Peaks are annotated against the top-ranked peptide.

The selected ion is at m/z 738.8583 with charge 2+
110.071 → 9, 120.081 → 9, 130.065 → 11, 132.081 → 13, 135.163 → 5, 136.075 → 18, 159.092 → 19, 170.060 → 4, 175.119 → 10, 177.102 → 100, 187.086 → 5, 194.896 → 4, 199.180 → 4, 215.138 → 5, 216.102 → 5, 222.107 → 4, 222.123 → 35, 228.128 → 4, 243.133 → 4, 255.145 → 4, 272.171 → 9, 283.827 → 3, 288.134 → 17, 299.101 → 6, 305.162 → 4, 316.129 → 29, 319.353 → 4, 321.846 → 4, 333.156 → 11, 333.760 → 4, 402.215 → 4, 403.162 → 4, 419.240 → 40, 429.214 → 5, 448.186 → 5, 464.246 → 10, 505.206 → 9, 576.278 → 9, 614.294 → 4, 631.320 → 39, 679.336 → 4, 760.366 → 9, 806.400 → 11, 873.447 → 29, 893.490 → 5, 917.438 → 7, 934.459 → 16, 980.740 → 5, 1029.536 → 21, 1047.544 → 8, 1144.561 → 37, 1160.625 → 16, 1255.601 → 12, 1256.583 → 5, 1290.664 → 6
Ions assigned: y1+ at 175.12, y2+ at 272.17, y3+ at 419.24, y5+ at 631.32, y6+ at 760.37, y7+ at 873.45, y9+ at 1029.54, y10+ at 1144.56, b2+ at 333.16, b3+ at 448.19, b4+ at 505.21, y2-NH3+ at 255.15, y3-NH3+ at 402.22, y5-NH3+ at 614.29, y11-NH3+ at 1255.60, b2-NH3+ at 316.13, a1+ at 177.10, a2+ at 305.16, internal-LE-CO at 215.14, internal-LE at 243.13, immonium F at 120.08
Possible peptides: {"[+57.0215]-FQDGVLEPDFPR": "fair, 65%"}
Precursor neutral mass: 1475.702 Da

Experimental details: The proteins were cleaved with trypsin. MS used: Q Exactive.